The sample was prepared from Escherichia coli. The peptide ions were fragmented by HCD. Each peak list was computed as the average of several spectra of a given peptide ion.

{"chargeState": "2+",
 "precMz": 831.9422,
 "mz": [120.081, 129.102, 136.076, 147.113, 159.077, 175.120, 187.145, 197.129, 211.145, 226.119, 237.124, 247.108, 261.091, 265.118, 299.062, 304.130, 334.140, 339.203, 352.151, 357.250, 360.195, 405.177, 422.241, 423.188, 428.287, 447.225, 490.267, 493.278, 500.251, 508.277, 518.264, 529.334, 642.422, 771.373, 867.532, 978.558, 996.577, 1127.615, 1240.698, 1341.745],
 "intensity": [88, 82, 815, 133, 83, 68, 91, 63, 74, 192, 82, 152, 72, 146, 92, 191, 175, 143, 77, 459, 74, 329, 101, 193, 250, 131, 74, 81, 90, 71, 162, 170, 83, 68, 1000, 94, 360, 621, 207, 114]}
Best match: ASYTLMEPQLTAPLK
Reliability: 0.99
Alternative assignments: nothing close
PTMs: none; Chemical formula: C75H123N17O23S; Calculated mass: 1661.8698 Da
Assignments:
y1-H2O+: 129.102
imm. Y: 136.076
y1+: 147.113
b2+: 159.077
int PL: 211.145
int PQ: 226.119
int YT-CO: 237.124
int YT-H2O: 247.108
int ME: 261.091
int YT: 265.118
b3-H2O+: 304.130
int SYT-H2O: 334.140
int PQL: 339.203
int SYT: 352.151
y3+: 357.250
b4-H2O+: 405.177
b4+: 423.188
y4+: 428.287
b5-H2O+: 518.264
y5+: 529.334
y6+: 642.422
y8+: 867.532
y9-H2O+: 978.558
y9+: 996.577
y10+: 1127.615
y11+: 1240.698
y12+: 1341.745